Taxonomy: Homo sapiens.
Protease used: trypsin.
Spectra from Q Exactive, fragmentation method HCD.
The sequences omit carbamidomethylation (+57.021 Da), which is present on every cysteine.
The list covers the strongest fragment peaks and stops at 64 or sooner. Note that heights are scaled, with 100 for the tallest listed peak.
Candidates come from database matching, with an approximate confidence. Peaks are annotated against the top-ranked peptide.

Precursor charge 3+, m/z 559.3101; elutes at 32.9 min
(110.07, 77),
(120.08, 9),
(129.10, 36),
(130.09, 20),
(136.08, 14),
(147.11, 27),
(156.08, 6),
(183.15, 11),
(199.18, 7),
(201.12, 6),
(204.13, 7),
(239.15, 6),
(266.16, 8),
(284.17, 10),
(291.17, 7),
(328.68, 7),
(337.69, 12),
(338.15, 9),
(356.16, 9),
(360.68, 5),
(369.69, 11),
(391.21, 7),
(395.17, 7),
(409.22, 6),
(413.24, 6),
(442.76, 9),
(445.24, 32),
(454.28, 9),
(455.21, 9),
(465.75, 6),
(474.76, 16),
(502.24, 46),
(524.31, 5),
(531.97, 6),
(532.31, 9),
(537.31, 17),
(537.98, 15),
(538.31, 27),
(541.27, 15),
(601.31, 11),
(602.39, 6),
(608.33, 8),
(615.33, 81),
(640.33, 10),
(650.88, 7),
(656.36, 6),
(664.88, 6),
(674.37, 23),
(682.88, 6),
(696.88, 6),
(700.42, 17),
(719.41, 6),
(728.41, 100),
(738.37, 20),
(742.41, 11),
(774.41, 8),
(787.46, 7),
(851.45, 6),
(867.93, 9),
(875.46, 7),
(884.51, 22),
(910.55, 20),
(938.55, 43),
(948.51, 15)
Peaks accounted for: 110.07 -> immonium H, 120.08 -> b(2)-NH3++, 129.10 -> y(1)-H2O, 130.09 -> y(1)-NH3, 147.11 -> y(1), 239.15 -> b(2)-NH3, 266.16 -> y(2)-H2O, 284.17 -> y(2), 337.69 -> y(6)-CH4SO++, 369.69 -> y(6)++, 413.24 -> b(7)++, 442.76 -> y(8)-CH4SO++, 454.28 -> y(4), 455.21 -> LHM[+15.9949]G internal, 474.76 -> y(8)++, 502.24 -> b(4), 537.31 -> y(5)-CH4SO, 537.98 -> precursor-CH4SO+++, 538.31 -> b(9)++, 601.31 -> y(5), 615.33 -> b(5), 640.33 -> b(11)++, 674.37 -> y(6)-CH4SO, 696.88 -> b(12)++, 728.41 -> b(6), 738.37 -> y(6), 787.46 -> y(7)-CH4SO, 851.45 -> y(7), 884.51 -> y(8)-CH4SO, 910.55 -> a(8), 938.55 -> b(8), 948.51 -> y(8)
Likeliest peptide: VRMDLLPLHM[+15.9949]GLHK (prob. 0.99)
Calculated mass: 1674.9062 Da; Intensity explained: 72%; Bonds covered: 10 of 13; From protein: Protein-glutamine gamma-glutamyltransferase 2 (TGM2, P21980); Observed mass: 1674.908 Da